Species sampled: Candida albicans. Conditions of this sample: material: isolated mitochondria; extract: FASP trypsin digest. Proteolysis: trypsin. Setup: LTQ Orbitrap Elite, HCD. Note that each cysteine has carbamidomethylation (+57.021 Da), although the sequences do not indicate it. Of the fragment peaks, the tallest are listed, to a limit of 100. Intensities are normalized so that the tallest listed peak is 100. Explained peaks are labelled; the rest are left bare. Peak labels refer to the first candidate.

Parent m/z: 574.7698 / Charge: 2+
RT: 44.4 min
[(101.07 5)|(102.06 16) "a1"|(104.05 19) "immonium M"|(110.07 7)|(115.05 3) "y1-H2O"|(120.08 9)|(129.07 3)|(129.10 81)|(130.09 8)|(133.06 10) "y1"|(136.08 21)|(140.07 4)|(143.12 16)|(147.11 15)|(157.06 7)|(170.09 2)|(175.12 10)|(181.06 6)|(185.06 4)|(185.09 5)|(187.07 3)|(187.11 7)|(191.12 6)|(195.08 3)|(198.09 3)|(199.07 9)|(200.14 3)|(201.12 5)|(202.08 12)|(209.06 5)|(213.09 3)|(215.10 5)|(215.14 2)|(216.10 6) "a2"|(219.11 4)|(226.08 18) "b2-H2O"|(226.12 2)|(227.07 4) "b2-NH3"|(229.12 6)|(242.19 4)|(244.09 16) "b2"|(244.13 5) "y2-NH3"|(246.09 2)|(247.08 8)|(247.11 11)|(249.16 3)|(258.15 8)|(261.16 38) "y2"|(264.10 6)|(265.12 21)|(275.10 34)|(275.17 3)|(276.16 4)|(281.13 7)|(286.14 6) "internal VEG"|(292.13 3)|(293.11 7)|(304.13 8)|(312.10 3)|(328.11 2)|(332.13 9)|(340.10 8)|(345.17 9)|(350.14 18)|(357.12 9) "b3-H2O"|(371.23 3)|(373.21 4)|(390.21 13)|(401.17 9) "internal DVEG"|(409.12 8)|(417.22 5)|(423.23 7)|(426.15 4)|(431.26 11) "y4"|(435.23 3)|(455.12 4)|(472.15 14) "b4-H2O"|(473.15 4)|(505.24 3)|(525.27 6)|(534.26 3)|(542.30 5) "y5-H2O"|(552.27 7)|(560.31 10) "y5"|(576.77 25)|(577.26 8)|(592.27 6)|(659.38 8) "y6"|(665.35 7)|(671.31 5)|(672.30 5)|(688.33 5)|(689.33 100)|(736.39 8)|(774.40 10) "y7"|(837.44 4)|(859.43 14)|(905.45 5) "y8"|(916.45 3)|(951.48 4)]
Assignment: ENMDVEGIKN
Confidence: 0.99
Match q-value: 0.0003 | From protein: Mitochondrial 54S ribosomal protein YmL27 (MRPL27, Q5AHY8)